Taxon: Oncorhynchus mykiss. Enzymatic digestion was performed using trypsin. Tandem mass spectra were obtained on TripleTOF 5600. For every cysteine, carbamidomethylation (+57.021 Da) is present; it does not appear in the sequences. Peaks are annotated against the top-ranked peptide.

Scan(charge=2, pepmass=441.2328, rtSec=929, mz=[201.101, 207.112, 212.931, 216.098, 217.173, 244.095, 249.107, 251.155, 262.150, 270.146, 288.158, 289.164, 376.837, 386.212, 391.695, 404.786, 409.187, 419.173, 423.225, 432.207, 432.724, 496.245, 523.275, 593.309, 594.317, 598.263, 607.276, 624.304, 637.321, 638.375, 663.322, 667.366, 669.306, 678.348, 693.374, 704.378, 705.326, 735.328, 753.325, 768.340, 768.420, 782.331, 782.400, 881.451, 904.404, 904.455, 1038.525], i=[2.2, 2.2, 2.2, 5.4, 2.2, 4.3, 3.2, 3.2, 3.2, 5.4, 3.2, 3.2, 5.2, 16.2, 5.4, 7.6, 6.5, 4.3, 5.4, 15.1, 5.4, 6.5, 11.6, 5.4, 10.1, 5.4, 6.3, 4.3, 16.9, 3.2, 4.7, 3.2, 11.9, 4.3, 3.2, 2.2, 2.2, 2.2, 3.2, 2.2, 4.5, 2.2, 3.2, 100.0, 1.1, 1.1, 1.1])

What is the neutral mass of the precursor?
The neutral mass is 880.451 Da, from (m/z − 1.00728) × 2.

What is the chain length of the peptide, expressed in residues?
8 amino acid residues.

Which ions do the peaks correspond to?
289.164 y2+ +NR, 386.212 y3+ +P, 523.275 y4+ +H, 594.317 y5+ +A, 693.374 y6+ +V, 288.158 b3+ +STV, 496.245 b5+ +AH, 593.309 b6+ +P, 270.146 b3-H2O+, 432.724 prec-NH3++

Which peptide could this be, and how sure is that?
STVAHPNR - confident

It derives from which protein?
Peroxisomal multifunctional enzyme type 2 (hsd17b4, A0A8C7SNU0), residues 511 to 518.

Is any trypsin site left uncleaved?
Zero missed sites.

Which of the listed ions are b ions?
b3, b5 and b6.

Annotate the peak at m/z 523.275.
Peak m/z 523.275 -> y4+: the last 4 residues (HPNR), charge 1+.